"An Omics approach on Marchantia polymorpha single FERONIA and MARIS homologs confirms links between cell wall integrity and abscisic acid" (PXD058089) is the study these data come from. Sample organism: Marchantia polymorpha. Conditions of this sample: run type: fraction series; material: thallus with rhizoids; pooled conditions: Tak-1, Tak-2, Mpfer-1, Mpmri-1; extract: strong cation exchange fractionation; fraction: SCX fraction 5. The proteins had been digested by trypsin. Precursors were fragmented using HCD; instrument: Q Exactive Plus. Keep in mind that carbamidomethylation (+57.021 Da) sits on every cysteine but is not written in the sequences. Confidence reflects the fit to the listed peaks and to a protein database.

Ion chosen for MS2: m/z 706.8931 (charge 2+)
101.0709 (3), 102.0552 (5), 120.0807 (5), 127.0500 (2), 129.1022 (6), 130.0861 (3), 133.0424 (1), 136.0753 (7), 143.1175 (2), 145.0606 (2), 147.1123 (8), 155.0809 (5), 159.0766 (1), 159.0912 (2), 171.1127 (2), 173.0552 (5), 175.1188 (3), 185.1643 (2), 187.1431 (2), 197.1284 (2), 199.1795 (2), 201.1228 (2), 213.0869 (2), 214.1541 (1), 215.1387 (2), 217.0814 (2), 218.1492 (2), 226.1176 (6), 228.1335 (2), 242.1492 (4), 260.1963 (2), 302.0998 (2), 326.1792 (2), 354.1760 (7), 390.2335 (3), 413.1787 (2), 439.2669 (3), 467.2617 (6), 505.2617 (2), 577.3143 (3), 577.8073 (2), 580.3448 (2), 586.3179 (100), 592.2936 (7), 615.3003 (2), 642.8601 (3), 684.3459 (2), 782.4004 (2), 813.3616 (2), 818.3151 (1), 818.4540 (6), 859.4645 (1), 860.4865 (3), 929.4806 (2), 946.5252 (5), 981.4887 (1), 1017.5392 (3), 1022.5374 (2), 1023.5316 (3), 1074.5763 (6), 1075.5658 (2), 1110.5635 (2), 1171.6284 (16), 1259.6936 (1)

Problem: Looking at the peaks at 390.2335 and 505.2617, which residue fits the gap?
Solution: The spacing of 115.0282 matches aspartate (D), whose residue mass is 115.0269.

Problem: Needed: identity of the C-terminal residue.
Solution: Lysine, i.e. K.

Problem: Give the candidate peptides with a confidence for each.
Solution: AGIPGAQLLSDATAK (confident, 99%)

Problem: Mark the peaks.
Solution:
| m/z | ion |
|---|---|
| 586.3179 | y12 2+ |
| 1171.6284 | y12 |
| 147.1123 | y1 |
| 592.2936 | y6 |
| 354.1760 | internal-PGAQ |
| 818.4540 | y8 |
| 1074.5763 | y11 |
| 226.1176 | internal-PGA |
| 467.2617 | b6 |
| 129.1022 | y1-H2O |
| 155.0809 | internal-PG |
| 946.5252 | y9 |
| 242.1492 | b3 |
| 101.0709 | a2 |
| 130.0861 | y1-NH3 |
| 390.2335 | y4 |
| 642.8601 | y13 2+ |
| 439.2669 | a6 |
| 580.3448 | internal-PGAQLL |
| 577.8073 | y12-NH3 2+ |
| 201.1228 | y2-NH3 |
| 218.1492 | y2 |
| 505.2617 | y5 |
| 171.1127 | internal-GI |
| 143.1175 | internal-GI-CO |
| 214.1541 | a3 |

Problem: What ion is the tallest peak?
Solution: The m/z 586.3179 peak is y12 2+, meaning the last 12 residues (PGAQLLSDATAK), charge 2+.

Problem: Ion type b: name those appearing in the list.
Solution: b3 and b6.